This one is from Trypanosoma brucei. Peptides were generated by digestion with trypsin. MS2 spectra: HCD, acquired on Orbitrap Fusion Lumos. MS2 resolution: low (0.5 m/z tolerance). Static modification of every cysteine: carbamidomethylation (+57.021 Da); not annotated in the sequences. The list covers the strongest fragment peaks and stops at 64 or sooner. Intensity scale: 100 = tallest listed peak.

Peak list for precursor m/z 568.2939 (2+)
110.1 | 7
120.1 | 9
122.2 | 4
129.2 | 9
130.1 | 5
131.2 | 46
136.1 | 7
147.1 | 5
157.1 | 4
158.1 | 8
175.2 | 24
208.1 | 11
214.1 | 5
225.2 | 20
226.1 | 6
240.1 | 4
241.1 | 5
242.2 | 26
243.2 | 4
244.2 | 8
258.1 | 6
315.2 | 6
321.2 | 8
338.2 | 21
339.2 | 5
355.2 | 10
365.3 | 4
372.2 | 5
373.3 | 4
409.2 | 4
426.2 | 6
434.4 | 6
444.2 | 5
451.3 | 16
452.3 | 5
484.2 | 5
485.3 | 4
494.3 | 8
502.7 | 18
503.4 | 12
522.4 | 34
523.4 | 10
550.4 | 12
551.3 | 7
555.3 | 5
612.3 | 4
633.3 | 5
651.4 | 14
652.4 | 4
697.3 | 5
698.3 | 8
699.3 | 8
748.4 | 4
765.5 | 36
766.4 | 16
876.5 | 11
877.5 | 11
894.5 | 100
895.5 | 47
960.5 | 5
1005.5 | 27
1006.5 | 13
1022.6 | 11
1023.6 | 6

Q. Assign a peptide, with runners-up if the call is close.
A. LQENEALYR - 99%

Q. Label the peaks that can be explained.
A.
mz,ion
175.2,y1
338.2,y2
451.3,y3
522.4,y4
651.4,y5
765.5,y6
894.5,y7
1022.6,y8
242.2,b2
157.1,y1-H2O
158.1,y1-NH3
321.2,y2-NH3
434.4,y3-NH3
633.3,y5-H2O
748.4,y6-NH3
876.5,y7-H2O
1005.5,y8-NH3
225.2,b2-NH3
214.1,a2
136.1,Y immonium
452.3,y3 13C
523.4,y4 13C
652.4,y5 13C
766.4,y6 13C
895.5,y7 13C
1006.5,y8-NH3 13C
1023.6,y8 13C

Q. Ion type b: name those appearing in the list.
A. b2.

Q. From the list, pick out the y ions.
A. y1, y2, y3, y4, y5, y6, y7 and y8.

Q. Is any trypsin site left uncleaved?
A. Missed sites: 0.

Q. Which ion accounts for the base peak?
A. For m/z 894.5, the assignment is y7: the last 7 residues (ENEALYR), charge 1+.